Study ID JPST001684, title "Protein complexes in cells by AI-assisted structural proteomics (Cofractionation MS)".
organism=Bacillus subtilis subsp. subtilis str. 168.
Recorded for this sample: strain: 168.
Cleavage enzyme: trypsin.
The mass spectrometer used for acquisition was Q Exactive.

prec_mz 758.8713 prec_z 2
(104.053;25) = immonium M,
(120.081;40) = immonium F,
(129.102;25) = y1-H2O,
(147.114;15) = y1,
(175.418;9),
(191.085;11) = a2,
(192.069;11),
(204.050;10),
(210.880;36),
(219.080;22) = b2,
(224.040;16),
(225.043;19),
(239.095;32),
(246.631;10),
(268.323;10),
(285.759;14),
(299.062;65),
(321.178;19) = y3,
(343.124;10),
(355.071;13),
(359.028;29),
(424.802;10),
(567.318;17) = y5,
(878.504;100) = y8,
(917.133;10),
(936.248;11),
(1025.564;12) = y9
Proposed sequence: MSDGTFPTLFVSSK
Confidence: high, 90%
Modified residues: none; Formula: C68H105N15O22S; Calculated monoisotopic mass: 1515.7279 Da; Precursor mass error: +0.1 ppm; Intensity explained: 48%; Bond coverage: 6 of 13; From protein: ATP-dependent DNA helicase RecQ (recQ, O34748); Protein positions: 478-491; Protein's organism: Bacillus subtilis; Observed mass: 1515.728 Da